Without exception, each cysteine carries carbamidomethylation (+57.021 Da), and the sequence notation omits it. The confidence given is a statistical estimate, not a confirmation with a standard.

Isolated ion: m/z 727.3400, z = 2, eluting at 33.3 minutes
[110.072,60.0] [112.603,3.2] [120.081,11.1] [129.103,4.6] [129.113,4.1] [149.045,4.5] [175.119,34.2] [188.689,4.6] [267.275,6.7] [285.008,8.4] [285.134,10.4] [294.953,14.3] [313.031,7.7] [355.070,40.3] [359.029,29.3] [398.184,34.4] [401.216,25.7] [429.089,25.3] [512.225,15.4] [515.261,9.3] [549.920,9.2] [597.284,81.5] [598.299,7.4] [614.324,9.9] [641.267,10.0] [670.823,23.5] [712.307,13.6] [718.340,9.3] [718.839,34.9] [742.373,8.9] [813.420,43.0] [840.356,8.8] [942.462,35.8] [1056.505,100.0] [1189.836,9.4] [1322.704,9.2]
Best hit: [+42.0106]-AFHNEAQVNPER [0.90]
Mods: acetylation on the N-terminus
Molecular formula: C62H92N20O21
Monoisotopic mass: 1452.6746 Da
Bonds covered: 10 of 11
Protein: T-complex protein 1 subunit alpha (TCP1, P17987)
Species: Homo sapiens
Marked peaks:
- 1056.51: y(9)
- 597.28: y(10)^2
- 110.07: imm H
- 813.42: y(7)
- 942.46: y(8)
- 718.84: p-NH3^2
- 398.18: b(3)
- 175.12: y(1)
- 401.22: y(3)
- 670.82: y(11)^2
- 512.23: b(4)
- 712.31: b(6)
- 120.08: imm F
- 285.13: internal FH
- 641.27: b(5)
- 614.32: y(5)
- 718.34: p-H2O^2
- 515.26: y(4)
- 742.37: y(6)
- 840.36: b(7)
- 129.11: imm R

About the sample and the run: Sample origin: Homo sapiens. The sample was digested using trypsin. Fragmentation was carried out by HCD.